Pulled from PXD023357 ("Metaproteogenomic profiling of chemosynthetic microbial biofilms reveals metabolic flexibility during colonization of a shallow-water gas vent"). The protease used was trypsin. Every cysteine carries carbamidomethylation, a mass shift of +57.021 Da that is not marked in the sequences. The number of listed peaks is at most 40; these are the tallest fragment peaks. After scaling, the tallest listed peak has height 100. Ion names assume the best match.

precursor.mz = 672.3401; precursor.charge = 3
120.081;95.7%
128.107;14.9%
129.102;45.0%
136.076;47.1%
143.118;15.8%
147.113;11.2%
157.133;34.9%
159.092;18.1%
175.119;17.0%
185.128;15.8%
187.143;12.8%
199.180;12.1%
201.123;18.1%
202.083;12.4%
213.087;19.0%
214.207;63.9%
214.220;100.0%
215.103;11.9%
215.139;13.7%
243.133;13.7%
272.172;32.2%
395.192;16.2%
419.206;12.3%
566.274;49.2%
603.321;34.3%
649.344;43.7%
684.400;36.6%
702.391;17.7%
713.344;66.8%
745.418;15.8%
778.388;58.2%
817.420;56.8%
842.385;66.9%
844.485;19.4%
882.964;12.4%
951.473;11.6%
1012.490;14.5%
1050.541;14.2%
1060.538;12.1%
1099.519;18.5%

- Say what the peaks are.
  120.081,F immonium
175.119,y1
215.103,int. VD
215.139,int. LE-CO
243.133,int. LE
272.172,y2
419.206,y3
566.274,y4
603.321,b6
649.344,y5-CH4SO
702.391,b7
713.344,y5
778.388,y6-CH4SO
817.420,b8
842.385,y6
1012.490,y8
1060.538,b11
1099.519,y9

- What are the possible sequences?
  NKGGFVVDVSGLEFFM(+15.99)PR [near certain, 98%]

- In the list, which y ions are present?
  y1, y2, y3, y4, y5, y6, y8 and y9.

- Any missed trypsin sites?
  The missed-cleavage count is 1, with no cut after K2.